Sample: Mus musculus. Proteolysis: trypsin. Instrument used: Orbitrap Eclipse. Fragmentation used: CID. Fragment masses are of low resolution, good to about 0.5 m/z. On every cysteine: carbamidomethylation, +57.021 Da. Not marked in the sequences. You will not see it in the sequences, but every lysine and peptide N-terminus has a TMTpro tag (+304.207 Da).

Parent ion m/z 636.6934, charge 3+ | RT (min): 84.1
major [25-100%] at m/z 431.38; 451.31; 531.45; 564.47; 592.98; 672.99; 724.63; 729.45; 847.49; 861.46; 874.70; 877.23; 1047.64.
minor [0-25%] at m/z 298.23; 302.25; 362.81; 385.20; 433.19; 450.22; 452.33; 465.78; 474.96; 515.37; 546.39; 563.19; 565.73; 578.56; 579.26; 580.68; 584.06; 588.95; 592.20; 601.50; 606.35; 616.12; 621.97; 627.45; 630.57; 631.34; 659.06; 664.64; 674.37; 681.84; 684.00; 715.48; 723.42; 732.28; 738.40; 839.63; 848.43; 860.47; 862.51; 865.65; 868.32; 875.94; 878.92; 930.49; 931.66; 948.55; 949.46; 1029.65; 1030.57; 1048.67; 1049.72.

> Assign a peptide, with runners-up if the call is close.
* QLWDTVHCLK (0.99)

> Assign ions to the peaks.
724.63: y3 | 431.38: y4²⁺ | 564.47: y2 | 592.98: b7²⁺ | 451.31: y1 | 531.45: y6²⁺ | 672.99: b8²⁺ | 1047.64: b6 | 847.49: b4 | 861.46: y4 | 729.45: b9²⁺ or y9-H2O²⁺ | 1048.67: b6 13C | 1029.65: b6-H2O | 465.78: b5-H2O²⁺ | 546.39: b2 | 474.96: b5²⁺ | 848.43: b4 13C | 948.55: b5 | 433.19: b1 | 515.37: b6-H2O²⁺ | 862.51: y4 13C | 930.49: b5-H2O | 715.48: b3-NH3 | 738.40: y9²⁺ | 452.33: y1 13C | 949.46: b5 13C | 681.84: y8²⁺ | 931.66: b5-H2O 13C | 362.81: y3²⁺ | 588.95: y7²⁺

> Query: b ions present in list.
b1, b2, b4, b5, b6, b7 and b8.

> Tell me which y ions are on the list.
y1, y2, y3, y4, y6, y7, y8 and y9.

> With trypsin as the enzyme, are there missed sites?
None present.

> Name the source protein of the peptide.
Glycogen [starch] synthase, liver (Gys2, Q8VCB3), residues 388 to 397.